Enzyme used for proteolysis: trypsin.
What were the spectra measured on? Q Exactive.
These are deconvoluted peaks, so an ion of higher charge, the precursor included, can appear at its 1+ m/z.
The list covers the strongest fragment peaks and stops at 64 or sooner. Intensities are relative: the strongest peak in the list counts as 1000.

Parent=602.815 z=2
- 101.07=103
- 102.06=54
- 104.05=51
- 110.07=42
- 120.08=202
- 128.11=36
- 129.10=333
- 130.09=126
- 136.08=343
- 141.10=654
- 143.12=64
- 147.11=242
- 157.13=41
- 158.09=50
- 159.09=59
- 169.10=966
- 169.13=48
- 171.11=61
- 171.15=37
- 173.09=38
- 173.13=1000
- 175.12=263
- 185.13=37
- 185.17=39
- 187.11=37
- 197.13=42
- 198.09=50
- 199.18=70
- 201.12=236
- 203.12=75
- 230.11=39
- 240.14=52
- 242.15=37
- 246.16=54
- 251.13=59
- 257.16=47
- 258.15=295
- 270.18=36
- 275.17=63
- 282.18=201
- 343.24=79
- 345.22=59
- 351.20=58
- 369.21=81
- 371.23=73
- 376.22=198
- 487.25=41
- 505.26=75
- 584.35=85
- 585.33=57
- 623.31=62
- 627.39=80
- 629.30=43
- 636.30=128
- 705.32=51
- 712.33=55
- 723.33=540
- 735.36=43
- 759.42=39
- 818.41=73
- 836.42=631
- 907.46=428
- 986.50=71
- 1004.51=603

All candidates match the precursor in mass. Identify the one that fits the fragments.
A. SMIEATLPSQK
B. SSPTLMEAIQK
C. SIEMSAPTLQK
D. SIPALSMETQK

SIPALSMETQK, candidate D.

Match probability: 99%
Labelled peaks: 173.13 = a2, 169.10 = internal-PA, 141.10 = internal-PA-CO, 836.42 = y7, 1004.51 = y9, 723.33 = y6, 907.46 = y8, 129.10 = y1-H2O, 258.15 = y2-NH3, 147.11 = y1, 201.12 = b2, 282.18 = internal-IPA, 376.22 = y3, 636.30 = y5, 130.09 = y1-NH3, 101.07 = Imm-Q, 369.21 = b4, 505.26 = y4, 818.41 = y7-H2O, 986.50 = y9-H2O, 275.17 = y2, 351.20 = b4-H2O, 102.06 = Imm-E, 705.32 = y6-H2O, 104.05 = Imm-M, 257.16 = y2-H2O, 629.30 = internal-PALSME, 487.25 = y4-H2O, 157.13 = internal-AL-CO, 230.11 = internal-TQ, 185.13 = internal-AL, 270.18 = a3